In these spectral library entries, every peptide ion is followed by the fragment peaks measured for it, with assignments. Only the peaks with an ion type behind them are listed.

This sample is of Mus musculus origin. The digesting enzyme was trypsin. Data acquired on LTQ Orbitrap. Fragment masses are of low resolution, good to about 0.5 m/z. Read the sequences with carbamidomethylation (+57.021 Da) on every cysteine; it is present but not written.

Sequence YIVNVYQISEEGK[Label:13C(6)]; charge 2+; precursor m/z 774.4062
m/z: 249.16 Int.: 2363 "a2"
m/z: 277.09 Int.: 1780 "b2"
m/z: 339.32 Int.: 1738 "y3"
m/z: 555.21 Int.: 5078 "y5"
m/z: 572.25 Int.: 2009 "b5-NH3"
m/z: 589.39 Int.: 2389 "b5"
m/z: 668.36 Int.: 2993 "y6"
m/z: 735.34 Int.: 1914 "b6-NH3"
m/z: 796.48 Int.: 2448 "y7"
m/z: 863.41 Int.: 1456 "b7-NH3"
m/z: 880.59 Int.: 1085 "b7"
m/z: 941.45 Int.: 897 "y8-H2O"
m/z: 959.66 Int.: 10000 "y8"
m/z: 960.61 Int.: 6680 "y8 13C"
m/z: 976.57 Int.: 1622 "b8-NH3"
m/z: 977.52 Int.: 1186 "b8-NH3 13C"
m/z: 993.81 Int.: 3123 "b8"
m/z: 1080.58 Int.: 1105 "b9"
m/z: 1172.69 Int.: 4368 "y10"
m/z: 1173.65 Int.: 1478 "y10 13C"
m/z: 1271.52 Int.: 5518 "y11"
m/z: 1272.64 Int.: 3760 "y11 13C"
Probability: 99%

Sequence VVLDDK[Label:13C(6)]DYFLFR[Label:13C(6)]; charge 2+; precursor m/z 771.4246
m/z: 328.21 Int.: 526 "y2"
m/z: 441.24 Int.: 681 "y3"
m/z: 542.43 Int.: 348 "b5"
m/z: 558.47 Int.: 2266 "y8++"
m/z: 588.40 Int.: 1307 "y4"
m/z: 615.92 Int.: 1674 "y9++"
m/z: 672.30 Int.: 10000 "y10++"
m/z: 676.36 Int.: 255 "b6"
m/z: 721.96 Int.: 2001 "y11++"
m/z: 734.52 Int.: 249 "y5-NH3"
m/z: 751.47 Int.: 4285 "y5"
m/z: 752.60 Int.: 1357 "y5 13C"
m/z: 791.35 Int.: 1080 "b7"
m/z: 866.49 Int.: 4155 "y6"
m/z: 867.60 Int.: 392 "y6 13C"
m/z: 954.47 Int.: 525 "b8"
m/z: 1000.72 Int.: 2311 "y7"
m/z: 1101.78 Int.: 279 "b9"
m/z: 1115.64 Int.: 2683 "y8"
m/z: 1212.59 Int.: 270 "y9-H2O"
m/z: 1213.69 Int.: 401 "y9-NH3"
m/z: 1214.78 Int.: 624 "b10"
m/z: 1230.71 Int.: 2311 "y9"
m/z: 1325.74 Int.: 290 "y10-H2O"
m/z: 1343.61 Int.: 2852 "y10"
m/z: 1361.71 Int.: 270 "b11"
Probability: 99%

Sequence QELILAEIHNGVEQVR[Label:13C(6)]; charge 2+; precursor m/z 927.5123
m/z: 371.24 Int.: 388 "b3"
m/z: 408.33 Int.: 793 "y3"
m/z: 466.34 Int.: 389 "b4-H2O"
m/z: 467.20 Int.: 991 "b4-NH3"
m/z: 484.29 Int.: 263 "b4"
m/z: 537.40 Int.: 1192 "y4"
m/z: 579.38 Int.: 268 "b5-H2O"
m/z: 580.29 Int.: 1234 "b5-NH3"
m/z: 636.49 Int.: 395 "y5"
m/z: 651.36 Int.: 904 "b6-NH3"
m/z: 686.09 Int.: 1517 "y12++"
m/z: 693.42 Int.: 1837 "y6"
m/z: 742.70 Int.: 922 "y13++"
m/z: 779.56 Int.: 1035 "b7-H2O"
m/z: 790.48 Int.: 600 "y7-NH3"
m/z: 797.55 Int.: 494 "b7"
m/z: 799.11 Int.: 2150 "y14++"
m/z: 807.51 Int.: 3237 "y7"
m/z: 808.56 Int.: 748 "y7 13C"
m/z: 892.53 Int.: 542 "b8-H2O"
m/z: 893.51 Int.: 561 "b8-NH3"
m/z: 910.45 Int.: 10000 "b8"
m/z: 911.31 Int.: 3430 "b8 13C"
m/z: 918.84 Int.: 8145 "precursor-H2O++"
m/z: 944.59 Int.: 4050 "y8"
m/z: 945.58 Int.: 778 "y8 13C"
m/z: 1030.61 Int.: 1328 "b9-NH3"
m/z: 1031.55 Int.: 271 "b9-NH3 13C"
m/z: 1047.60 Int.: 662 "b9"
m/z: 1057.56 Int.: 3186 "y9"
m/z: 1058.64 Int.: 1167 "y9 13C"
m/z: 1144.64 Int.: 782 "b10-NH3"
m/z: 1145.62 Int.: 296 "b10-NH3 13C"
m/z: 1186.76 Int.: 2220 "y10"
m/z: 1187.83 Int.: 1080 "y10 13C"
m/z: 1201.60 Int.: 253 "b11-NH3"
m/z: 1257.68 Int.: 2798 "y11"
m/z: 1258.69 Int.: 1393 "y11 13C"
m/z: 1300.68 Int.: 831 "b12-NH3"
m/z: 1301.75 Int.: 278 "b12-NH3 13C"
m/z: 1317.77 Int.: 297 "b12"
m/z: 1370.86 Int.: 2001 "y12"
m/z: 1371.90 Int.: 777 "y12 13C"
m/z: 1429.76 Int.: 696 "b13-NH3"
m/z: 1430.81 Int.: 372 "b13-NH3 13C"
m/z: 1655.98 Int.: 303 "b15-H2O"
m/z: 1656.91 Int.: 1233 "b15-NH3"
m/z: 1657.91 Int.: 468 "b15-NH3 13C"
Probability: 99%

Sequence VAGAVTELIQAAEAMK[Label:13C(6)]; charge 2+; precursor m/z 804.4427
m/z: 484.33 Int.: 2866 "y4"
m/z: 555.42 Int.: 3176 "y5"
m/z: 754.38 Int.: 2847 "y7"
m/z: 755.40 Int.: 1249 "y7 13C"
m/z: 795.24 Int.: 10000 "precursor-H2O++"
m/z: 836.57 Int.: 1448 "b9-H2O"
m/z: 854.38 Int.: 1801 "b9"
m/z: 867.50 Int.: 2964 "y8"
m/z: 980.61 Int.: 1949 "y9"
m/z: 982.65 Int.: 1820 "b10"
m/z: 983.78 Int.: 1261 "b10 13C"
m/z: 1109.72 Int.: 2360 "y10"
m/z: 1124.76 Int.: 3650 "b12"
m/z: 1210.77 Int.: 5103 "y11"
m/z: 1309.69 Int.: 1393 "y12"
m/z: 1437.84 Int.: 1504 "y14"
Probability: 99%